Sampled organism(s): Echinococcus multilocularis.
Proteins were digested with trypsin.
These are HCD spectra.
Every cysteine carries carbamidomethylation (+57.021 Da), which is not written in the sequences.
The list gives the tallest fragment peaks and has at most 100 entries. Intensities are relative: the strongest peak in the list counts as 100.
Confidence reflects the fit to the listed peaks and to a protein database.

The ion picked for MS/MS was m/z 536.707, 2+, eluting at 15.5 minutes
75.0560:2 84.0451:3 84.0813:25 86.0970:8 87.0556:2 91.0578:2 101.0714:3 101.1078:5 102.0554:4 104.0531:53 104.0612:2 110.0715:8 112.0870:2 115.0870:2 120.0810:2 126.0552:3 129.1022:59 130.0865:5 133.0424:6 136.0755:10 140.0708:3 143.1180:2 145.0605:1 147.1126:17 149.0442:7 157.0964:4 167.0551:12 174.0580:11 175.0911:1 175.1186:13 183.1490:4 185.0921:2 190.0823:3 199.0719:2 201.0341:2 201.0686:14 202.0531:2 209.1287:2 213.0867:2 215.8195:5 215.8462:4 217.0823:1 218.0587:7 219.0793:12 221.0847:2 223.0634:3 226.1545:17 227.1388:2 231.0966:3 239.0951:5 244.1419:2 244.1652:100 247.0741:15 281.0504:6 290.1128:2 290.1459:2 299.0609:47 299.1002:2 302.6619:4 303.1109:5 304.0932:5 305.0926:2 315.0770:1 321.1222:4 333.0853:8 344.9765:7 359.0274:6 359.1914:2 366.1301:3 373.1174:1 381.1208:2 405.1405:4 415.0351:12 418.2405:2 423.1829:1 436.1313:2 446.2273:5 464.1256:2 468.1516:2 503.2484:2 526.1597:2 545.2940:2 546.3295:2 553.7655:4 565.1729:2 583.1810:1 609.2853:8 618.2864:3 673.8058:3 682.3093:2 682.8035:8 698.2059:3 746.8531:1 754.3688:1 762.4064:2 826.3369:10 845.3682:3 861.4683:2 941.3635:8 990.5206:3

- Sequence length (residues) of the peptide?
  Number of residues: 9.

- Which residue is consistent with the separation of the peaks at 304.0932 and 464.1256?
  The spacing of 160.0324 matches cysteine (C) with carbamidomethylation, whose residue mass is 160.0306.

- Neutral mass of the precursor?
  The neutral mass is 1071.399 Da, from (m/z − 1.00728) × 2.

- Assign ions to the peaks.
  84.0813 imm. K-NH3, 101.1078 imm. K, 104.0531 imm. M, 129.1022 y1-H2O, 130.0865 y1-NH3, 133.0424 imm. C(cam), 136.0755 imm. Y, 147.1126 y1, 219.0793 a2, 226.1545 y2-H2O, 227.1388 y2-NH3, 244.1652 y2, 247.0741 b2, 304.0932 b3, 333.0853 int. DGC, 359.1914 y3, 366.1301 int. YSD, 381.1208 int. GCY, 436.1313 a4, 446.2273 y4, 464.1256 b4, 468.1516 int. GCYS, 526.1597 int. CYSD, 609.2853 y5, 826.3369 y7, 941.3635 y8

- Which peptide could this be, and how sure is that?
  MDGCYSDPK (prob. 99%)

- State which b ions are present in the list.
  b2, b3 and b4.